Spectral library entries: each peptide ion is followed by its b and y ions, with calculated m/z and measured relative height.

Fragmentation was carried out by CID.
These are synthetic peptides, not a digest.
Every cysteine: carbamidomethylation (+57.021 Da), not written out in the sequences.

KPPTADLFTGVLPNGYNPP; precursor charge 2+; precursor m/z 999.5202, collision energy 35
327.166 3 "y3"
424.255 2 "b4"
495.293 4 "b5"
547.251 1 "y5"
610.320 5 "b6"
661.294 2 "y6"
669.377 3 "b13++"
723.404 1 "b7"
726.398 5 "b14++"
754.909 5 "b15++"
758.347 50 "y7"
836.441 2 "b16++"
870.472 18 "b8"
871.431 62 "y8"
893.462 28 "b17++"
941.989 36 "b18++"
970.499 8 "y9"
971.520 24 "b9"
1027.521 7 "y10"
1028.541 5 "b10"
1127.609 71 "b11"
1128.568 44 "y11"
1240.694 100 "b12"
1275.637 2 "y12"
1388.721 5 "y13"
1451.789 9 "b14"
1508.811 2 "b15"
1574.785 3 "y15"
1671.874 30 "b16"
1785.917 73 "b17"

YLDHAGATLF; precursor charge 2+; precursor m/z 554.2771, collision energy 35
166.086 24 "y1"
277.155 8 "b2"
279.170 21 "y2"
380.218 7 "y3"
392.182 2 "b3"
415.196 11 "b8++"
416.203 2 "y8++"
451.255 2 "y4"
471.738 100 "b9++"
472.745 2 "y9++"
508.277 6 "y5"
529.241 4 "b4"
579.314 2 "y6"
600.278 4 "b5"
657.299 3 "b6"
716.373 2 "y7"
728.336 27 "b7"
829.384 52 "b8"
831.400 20 "y8"
942.468 93 "b9"
944.484 2 "y9"

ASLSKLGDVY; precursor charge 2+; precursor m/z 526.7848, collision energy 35
159.076 5 "b2"
182.081 30 "y1"
244.147 1 "b5++"
272.160 8 "b3"
281.150 10 "y2"
300.689 2 "b6++"
329.200 3 "b7++"
359.193 12 "b4"
386.714 4 "b8++"
391.208 2 "y7++"
396.177 9 "y3"
436.248 21 "b9++"
447.750 58 "y8++"
453.198 18 "y4"
487.287 41 "b5"
491.266 26 "y9++"
566.282 31 "y5"
600.372 17 "b6"
657.393 18 "b7"
694.377 33 "y6"
772.420 24 "b8"
781.409 77 "y7"
871.488 100 "b9"
894.493 41 "y8"
981.525 3 "y9"

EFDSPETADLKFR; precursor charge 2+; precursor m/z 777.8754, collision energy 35
322.187 14 "y2"
450.282 10 "y3"
479.177 7 "b4"
490.264 3 "y8++"
538.790 28 "y9++"
563.366 41 "y4"
582.306 100 "y10++"
639.820 28 "y11++"
678.393 34 "y5"
705.273 7 "b6"
713.354 52 "y12++"
749.430 31 "y6"
850.478 28 "y7"
877.357 7 "b8"
979.521 10 "y8"
992.384 10 "b9"
1076.573 86 "y9"
1105.468 3 "b10"
1163.605 17 "y10"
1278.632 10 "y11"
1380.632 3 "b12"

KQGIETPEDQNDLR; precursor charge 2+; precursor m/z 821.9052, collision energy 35
257.161 2 "b2"
288.203 33 "y2"
403.230 2 "y3"
427.266 3 "b4"
493.731 4 "y8++"
517.273 3 "y4"
544.254 3 "y9++"
556.309 10 "b5"
645.331 51 "y5"
657.357 20 "b6"
754.409 1 "b7"
757.858 15 "y13++"
760.358 14 "y6"
883.452 7 "b8"
889.401 3 "y7"
986.454 100 "y8"
998.479 42 "b9"
1087.501 48 "y9"
1126.537 2 "b10"
1216.544 34 "y10"
1329.628 4 "y11"
1355.607 51 "b12"
1386.650 31 "y12"
1468.691 3 "b13"
1514.708 3 "y13"

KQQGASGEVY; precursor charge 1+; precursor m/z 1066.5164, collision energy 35
385.219 4 "b3"
467.214 2 "y4"
513.278 16 "b5"
554.246 1 "y5"
600.310 10 "b6"
657.331 1 "b7"
682.304 1 "y7"
786.374 41 "b8"
810.363 11 "y8"
885.442 100 "b9"
938.421 12 "y9"

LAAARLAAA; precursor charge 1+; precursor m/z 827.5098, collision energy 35
256.166 8 "b3"
327.203 8 "b4"
483.304 100 "b5"
501.314 6 "y5"
572.352 18 "y6"
596.388 24 "b6"
643.389 16 "y7"
667.425 39 "b7"
738.462 97 "b8"

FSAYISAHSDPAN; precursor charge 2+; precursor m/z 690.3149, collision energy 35
235.108 2 "b2"
301.151 39 "y3"
306.145 2 "b3"
416.178 2 "y4"
469.208 8 "b4"
503.210 3 "y5"
537.746 5 "y10++"
540.243 2 "b10++"
573.265 7 "y11++"
582.292 16 "b5"
588.770 18 "b11++"
616.781 2 "y12++"
624.288 69 "b12++"
640.269 11 "y6"
669.324 3 "b6"
711.306 9 "y7"
740.361 3 "b7"
798.338 58 "y8"
877.420 8 "b8"
911.422 33 "y9"
964.452 4 "b9"
1074.485 13 "y10"
1079.479 100 "b10"
1145.522 8 "y11"
1176.532 2 "b11"
1247.569 30 "b12"

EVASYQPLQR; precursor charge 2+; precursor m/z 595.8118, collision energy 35
175.119 2 "y1"
229.118 4 "b2"
300.155 3 "b3"
303.178 4 "y2"
387.187 2 "b4"
402.722 2 "y6++"
416.262 1 "y3"
446.238 5 "y7++"
481.756 16 "y8++"
513.314 100 "y4"
531.291 1 "y9++"
550.251 5 "b5"
641.373 46 "y5"
678.309 17 "b6"
804.436 22 "y6"
888.446 1 "b8"
891.468 15 "y7"
962.505 19 "y8"
1016.505 3 "b9"

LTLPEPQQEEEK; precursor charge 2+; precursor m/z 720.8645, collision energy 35
444.209 2 "y7++"
534.241 1 "y4"
554.318 4 "b5"
557.257 100 "y9++"
613.799 53 "y10++"
662.299 1 "y5"
887.411 21 "y7"
1016.453 2 "y8"
1113.506 46 "y9"
1165.573 1 "b10"
1226.590 2 "y10"